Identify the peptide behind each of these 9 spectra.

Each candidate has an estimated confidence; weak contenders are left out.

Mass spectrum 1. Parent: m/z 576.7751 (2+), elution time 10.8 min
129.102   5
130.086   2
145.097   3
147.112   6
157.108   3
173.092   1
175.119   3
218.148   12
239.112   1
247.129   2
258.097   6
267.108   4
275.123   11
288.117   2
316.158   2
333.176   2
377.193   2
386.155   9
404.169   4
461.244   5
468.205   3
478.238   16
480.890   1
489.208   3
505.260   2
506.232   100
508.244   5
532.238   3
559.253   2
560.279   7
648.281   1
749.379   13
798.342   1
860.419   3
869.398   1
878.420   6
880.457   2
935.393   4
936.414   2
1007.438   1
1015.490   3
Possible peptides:
  HHEPFTADAK | firm
Modifications: none; Error: -0.3 ppm
Peak annotations:
749.38 → y7
218.15 → y2
275.12 → b2
386.16 → b3-H2O
878.42 → y8
147.11 → y1
508.24 → y9++
129.10 → y1-H2O
935.39 → b8
404.17 → b3
860.42 → y8-H2O
1015.49 → y9
468.21 → b8++
532.24 → internal PFTAD
333.18 → y3
247.13 → a2
288.12 → internal TAD
130.09 → y1-NH3
505.26 → y5
648.28 → b5

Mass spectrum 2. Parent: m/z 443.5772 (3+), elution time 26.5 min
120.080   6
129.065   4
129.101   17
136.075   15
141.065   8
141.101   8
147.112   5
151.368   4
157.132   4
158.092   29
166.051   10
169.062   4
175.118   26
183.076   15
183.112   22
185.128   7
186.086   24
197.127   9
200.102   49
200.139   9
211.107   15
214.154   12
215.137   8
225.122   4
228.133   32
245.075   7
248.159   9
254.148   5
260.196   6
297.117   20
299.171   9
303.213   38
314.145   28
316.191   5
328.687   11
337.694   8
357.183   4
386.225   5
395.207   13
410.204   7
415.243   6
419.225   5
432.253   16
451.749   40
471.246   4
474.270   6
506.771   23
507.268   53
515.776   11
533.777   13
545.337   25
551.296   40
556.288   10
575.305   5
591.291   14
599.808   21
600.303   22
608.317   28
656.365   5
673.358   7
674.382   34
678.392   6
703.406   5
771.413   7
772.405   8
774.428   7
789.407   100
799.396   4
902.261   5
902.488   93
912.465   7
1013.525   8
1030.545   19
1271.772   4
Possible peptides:
  INAQIDELEKR | firm
Modifications: none; Error: +0.1 ppm
Peak annotations:
789.41 → y6
902.49 → y7
507.27 → y8-NH3++
200.10 → internal AQ
551.30 → y9++
451.75 → y7++
303.21 → y2
674.38 → y5
228.13 → b2
158.09 → y1-NH3
314.15 → internal NAQ
608.32 → y10++
175.12 → y1
545.34 → y4
186.09 → internal NA
506.77 → y8-H2O++
599.81 → y10-NH3++
1030.55 → y8
432.25 → y3
211.11 → b2-NH3
395.21 → y6++
328.69 → y5-H2O++
515.78 → y8++
200.14 → a2
299.17 → b3
337.69 → y5++
1013.53 → y8-NH3
410.20 → b4-NH3
245.08 → internal DE
656.37 → y5-H2O
471.25 → internal IDEL

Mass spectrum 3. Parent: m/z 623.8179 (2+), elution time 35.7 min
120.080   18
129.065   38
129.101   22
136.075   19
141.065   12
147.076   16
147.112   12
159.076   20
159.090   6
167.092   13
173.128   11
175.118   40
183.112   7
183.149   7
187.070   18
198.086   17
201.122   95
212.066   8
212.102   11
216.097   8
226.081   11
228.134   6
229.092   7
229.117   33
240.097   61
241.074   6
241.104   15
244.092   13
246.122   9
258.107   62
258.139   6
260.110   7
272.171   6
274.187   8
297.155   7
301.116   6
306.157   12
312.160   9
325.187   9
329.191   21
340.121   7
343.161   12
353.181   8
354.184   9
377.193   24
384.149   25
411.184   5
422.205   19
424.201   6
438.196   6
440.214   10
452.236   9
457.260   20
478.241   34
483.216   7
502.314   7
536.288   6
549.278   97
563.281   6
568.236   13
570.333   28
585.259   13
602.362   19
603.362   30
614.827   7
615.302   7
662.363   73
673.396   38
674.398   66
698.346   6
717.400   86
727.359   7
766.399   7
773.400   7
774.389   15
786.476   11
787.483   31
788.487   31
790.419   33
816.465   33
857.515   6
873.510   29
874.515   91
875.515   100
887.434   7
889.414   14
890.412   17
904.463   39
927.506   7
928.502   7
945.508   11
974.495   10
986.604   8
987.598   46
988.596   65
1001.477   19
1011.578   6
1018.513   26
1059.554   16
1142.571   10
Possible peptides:
  DLNNQLATAMR | good
Modifications: none; Error: +6.2 ppm
Peak annotations:
549.28 → y5
201.12 → a2
662.36 → y6
175.12 → y1
904.46 → y8
478.24 → y4
790.42 → y7
229.12 → b2
1018.51 → y9
377.19 → y3
1001.48 → y9-NH3
568.24 → b5-NH3
585.26 → b5
343.16 → b3
306.16 → y2
773.40 → y7-NH3
615.30 → p-NH3++
887.43 → y8-NH3
698.35 → b6

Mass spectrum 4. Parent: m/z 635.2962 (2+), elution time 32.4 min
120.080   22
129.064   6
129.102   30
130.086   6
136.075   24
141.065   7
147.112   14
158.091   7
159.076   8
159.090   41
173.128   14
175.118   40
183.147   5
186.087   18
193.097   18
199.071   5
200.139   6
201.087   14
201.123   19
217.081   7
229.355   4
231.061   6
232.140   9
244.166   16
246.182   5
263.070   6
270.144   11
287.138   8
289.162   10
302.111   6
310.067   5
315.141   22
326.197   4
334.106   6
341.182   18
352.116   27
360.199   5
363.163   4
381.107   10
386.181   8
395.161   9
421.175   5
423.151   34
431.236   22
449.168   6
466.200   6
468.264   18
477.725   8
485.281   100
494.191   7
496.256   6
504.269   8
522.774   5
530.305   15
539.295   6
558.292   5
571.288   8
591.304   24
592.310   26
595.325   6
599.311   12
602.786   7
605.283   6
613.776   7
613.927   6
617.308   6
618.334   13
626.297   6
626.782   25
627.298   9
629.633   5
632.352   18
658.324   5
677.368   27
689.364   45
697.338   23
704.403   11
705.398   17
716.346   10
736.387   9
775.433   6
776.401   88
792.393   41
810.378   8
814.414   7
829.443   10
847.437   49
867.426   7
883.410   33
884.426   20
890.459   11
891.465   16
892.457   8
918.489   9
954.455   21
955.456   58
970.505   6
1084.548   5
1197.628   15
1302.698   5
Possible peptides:
  GGAEYDFVANAR | firm
Modifications: none; Error: -0.6 ppm
Peak annotations:
955.46 → y8
792.39 → y7
175.12 → y1
677.37 → y6
626.78 → p-NH3++
136.08 → immonium Y
431.24 → y4
120.08 → immonium F
186.09 → b3
530.31 → y5
158.09 → a3
626.30 → p-H2O++
360.20 → y3

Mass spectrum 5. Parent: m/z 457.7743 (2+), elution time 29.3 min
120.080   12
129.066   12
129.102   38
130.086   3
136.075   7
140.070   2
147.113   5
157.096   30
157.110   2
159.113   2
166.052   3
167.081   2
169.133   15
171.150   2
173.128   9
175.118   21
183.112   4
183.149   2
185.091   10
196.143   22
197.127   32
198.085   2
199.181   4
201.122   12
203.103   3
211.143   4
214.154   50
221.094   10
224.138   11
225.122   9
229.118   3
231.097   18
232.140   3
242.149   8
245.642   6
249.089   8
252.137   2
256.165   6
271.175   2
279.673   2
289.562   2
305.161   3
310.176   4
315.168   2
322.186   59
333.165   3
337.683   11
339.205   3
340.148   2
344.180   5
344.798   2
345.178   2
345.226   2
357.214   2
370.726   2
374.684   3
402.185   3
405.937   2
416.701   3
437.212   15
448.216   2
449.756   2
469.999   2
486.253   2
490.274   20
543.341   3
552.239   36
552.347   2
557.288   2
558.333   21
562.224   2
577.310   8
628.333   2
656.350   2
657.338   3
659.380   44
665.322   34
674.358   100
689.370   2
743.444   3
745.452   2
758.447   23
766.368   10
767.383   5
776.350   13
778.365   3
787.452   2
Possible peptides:
  GVVTVNIGR | firm
Modifications: none; Error: -0.5 ppm
Peak annotations:
659.38 → y6
129.10 → a2
157.10 → b2
758.45 → y7
558.33 → y5
175.12 → y1
256.17 → b3
232.14 → y2
339.21 → b4-H2O
357.21 → b4
370.73 → y7-H2O++
345.23 → y3
279.67 → y5++

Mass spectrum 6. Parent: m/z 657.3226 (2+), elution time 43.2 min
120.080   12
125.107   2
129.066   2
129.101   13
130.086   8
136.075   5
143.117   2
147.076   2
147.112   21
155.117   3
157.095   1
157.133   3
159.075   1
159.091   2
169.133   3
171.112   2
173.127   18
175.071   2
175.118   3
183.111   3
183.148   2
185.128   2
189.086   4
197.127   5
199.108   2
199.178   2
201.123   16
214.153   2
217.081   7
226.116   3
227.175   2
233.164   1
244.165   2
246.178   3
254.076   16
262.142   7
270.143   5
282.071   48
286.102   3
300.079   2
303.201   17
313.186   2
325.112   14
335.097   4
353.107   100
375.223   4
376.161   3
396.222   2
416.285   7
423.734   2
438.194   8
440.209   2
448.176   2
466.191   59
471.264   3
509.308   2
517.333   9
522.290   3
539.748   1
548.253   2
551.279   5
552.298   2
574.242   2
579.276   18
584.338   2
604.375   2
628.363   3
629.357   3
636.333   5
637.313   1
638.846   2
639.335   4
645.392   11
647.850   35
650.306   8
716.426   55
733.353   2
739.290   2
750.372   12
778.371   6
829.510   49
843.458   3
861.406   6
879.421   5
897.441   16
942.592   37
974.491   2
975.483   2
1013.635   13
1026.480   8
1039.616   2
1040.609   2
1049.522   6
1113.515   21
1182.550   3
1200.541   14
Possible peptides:
  LSSEFNNFLDK | firm
Modifications: none; Error: +0.5 ppm
Peak annotations:
1113.52 → y9
147.11 → y1
173.13 → a2
897.44 → y7
201.12 → b2
1200.54 → y10
129.10 → y1-H2O
120.08 → immonium F
750.37 → y6
1026.48 → y8
130.09 → y1-NH3
262.14 → y2
636.33 → y5
879.42 → y7-H2O
270.14 → b3-H2O
375.22 → y3
183.11 → b2-H2O
522.29 → y4
376.16 → internal FNN
1182.55 → y10-H2O
733.35 → y6-NH3
548.25 → y9-H2O++

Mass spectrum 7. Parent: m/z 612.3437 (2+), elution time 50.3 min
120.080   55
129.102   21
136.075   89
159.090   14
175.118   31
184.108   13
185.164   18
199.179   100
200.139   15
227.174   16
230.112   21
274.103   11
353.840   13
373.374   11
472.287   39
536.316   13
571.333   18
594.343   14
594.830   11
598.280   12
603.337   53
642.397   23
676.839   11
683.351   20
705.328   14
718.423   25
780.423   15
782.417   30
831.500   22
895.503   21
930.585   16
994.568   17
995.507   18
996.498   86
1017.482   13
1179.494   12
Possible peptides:
  QTVIVM(+15.99)FLTR | firm
Modifications: oxidation on M6; Error: -1.3 ppm
Peak annotations:
120.08 → immonium F
603.34 → p-H2O++
175.12 → y1
782.42 → y6
718.42 → y6-CH4SO
831.50 → y7-CH4SO
895.50 → y7
230.11 → b2
683.35 → y5
994.57 → y8
536.32 → y4

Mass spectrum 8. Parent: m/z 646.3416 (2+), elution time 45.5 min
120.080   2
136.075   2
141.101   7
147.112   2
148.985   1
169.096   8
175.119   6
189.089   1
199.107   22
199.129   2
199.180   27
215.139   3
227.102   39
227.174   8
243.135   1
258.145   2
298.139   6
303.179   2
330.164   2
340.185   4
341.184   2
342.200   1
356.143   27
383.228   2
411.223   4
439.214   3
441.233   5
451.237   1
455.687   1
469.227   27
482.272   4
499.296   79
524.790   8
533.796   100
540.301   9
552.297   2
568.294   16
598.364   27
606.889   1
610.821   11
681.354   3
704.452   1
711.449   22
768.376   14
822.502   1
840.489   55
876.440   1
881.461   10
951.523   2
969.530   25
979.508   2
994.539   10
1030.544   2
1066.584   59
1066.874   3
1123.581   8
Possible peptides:
  APELISELYEK | good
Modifications: none; Error: -1.6 ppm
Peak annotations:
768.38 → y6
610.82 → y10++
881.46 → y7
994.54 → y8
169.10 → b2
1123.58 → y9
141.10 → a2
298.14 → b3
441.23 → y7++
411.22 → b4
439.21 → y3
136.08 → immonium Y
258.15 → y2-H2O
383.23 → a4
147.11 → y1
552.30 → y4

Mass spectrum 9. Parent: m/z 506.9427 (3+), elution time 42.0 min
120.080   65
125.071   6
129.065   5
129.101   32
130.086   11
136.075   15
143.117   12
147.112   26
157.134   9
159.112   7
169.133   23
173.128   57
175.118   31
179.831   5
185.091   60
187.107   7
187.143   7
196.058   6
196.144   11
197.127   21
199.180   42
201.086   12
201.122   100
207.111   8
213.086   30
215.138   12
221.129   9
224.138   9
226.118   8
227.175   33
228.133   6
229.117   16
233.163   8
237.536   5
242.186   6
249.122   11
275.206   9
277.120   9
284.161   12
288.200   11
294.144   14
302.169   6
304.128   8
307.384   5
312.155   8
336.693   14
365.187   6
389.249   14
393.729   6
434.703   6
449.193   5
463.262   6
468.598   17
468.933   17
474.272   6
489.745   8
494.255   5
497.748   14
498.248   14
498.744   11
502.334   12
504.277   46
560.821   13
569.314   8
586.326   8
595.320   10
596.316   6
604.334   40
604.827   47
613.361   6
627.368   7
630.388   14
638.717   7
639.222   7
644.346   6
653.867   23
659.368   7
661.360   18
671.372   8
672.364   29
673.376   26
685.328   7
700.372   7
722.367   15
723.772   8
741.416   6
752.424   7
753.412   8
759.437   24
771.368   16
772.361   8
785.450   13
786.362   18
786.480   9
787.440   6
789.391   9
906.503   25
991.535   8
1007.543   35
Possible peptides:
  DPVSLTFEQLNKK | firm
Modifications: none; Error: -1.8 ppm
Peak annotations:
120.08 → immonium F
185.09 → a2
504.28 → y8++
604.33 → y10++
1007.54 → y8
129.10 → y1-H2O
213.09 → b2
147.11 → y1
906.50 → y7
759.44 → y6
653.87 → y11++
468.93 → y12+++ isotope
468.60 → y12+++
294.14 → b3-H2O
630.39 → y5
389.25 → y3
560.82 → y9++
284.16 → a3
502.33 → y4
130.09 → y1-NH3
275.21 → y2
312.16 → b3
302.17 → internal SLT
741.42 → y6-H2O
613.36 → y5-NH3
494.26 → b5-H2O

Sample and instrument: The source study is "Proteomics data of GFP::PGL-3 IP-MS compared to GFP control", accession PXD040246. Taxon: Caenorhabditis elegans. Recorded for this sample: material: embryos; treatment: heat stress (26 °C); extract: GFP-Trap immunoprecipitation. Protein cleavage by trypsin. Instrument used: Orbitrap Exploris 480. Fragmentation used: HCD.